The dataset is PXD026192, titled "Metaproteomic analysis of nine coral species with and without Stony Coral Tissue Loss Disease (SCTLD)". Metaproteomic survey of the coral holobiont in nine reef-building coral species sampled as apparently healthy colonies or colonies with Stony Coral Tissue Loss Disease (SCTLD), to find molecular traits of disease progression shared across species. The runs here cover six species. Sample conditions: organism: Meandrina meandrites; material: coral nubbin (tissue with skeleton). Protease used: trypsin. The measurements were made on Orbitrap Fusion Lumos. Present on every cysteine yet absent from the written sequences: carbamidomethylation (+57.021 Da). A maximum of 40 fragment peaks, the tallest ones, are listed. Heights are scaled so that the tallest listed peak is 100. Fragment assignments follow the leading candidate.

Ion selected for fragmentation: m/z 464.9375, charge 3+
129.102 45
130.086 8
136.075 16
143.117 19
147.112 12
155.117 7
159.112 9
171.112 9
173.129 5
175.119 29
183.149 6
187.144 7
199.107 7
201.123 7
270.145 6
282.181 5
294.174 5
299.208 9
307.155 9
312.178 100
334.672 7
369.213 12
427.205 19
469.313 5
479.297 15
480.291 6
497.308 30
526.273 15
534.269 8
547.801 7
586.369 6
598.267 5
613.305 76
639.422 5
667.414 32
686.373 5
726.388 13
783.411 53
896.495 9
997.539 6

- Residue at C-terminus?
  R, arginine.

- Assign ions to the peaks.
  143.117 (int VA-CO), 171.112 (int VA), 173.129 (int IS-CO), 175.119 (y(1)), 199.107 (int PT), 201.123 (int IS), 270.145 (int APT), 282.181 (b(3)-NH3), 299.208 (b(3)), 307.155 (y(5)^2), 312.178 (y(2)), 369.213 (int VAPT), 427.205 (y(3)), 469.313 (a(5)), 479.297 (b(5)-H2O), 497.308 (b(5)), 526.273 (y(4)), 547.801 (y(10)^2), 613.305 (y(5)), 639.422 (a(7)), 667.414 (b(7)), 726.388 (y(6)), 783.411 (y(7)), 896.495 (y(8)), 997.539 (y(9))

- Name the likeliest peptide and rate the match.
  * KVAPTIGISVDHR [99%]

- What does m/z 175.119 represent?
  m/z 175.119 is assigned as y(1), that is, the last residue (R), charge 1+.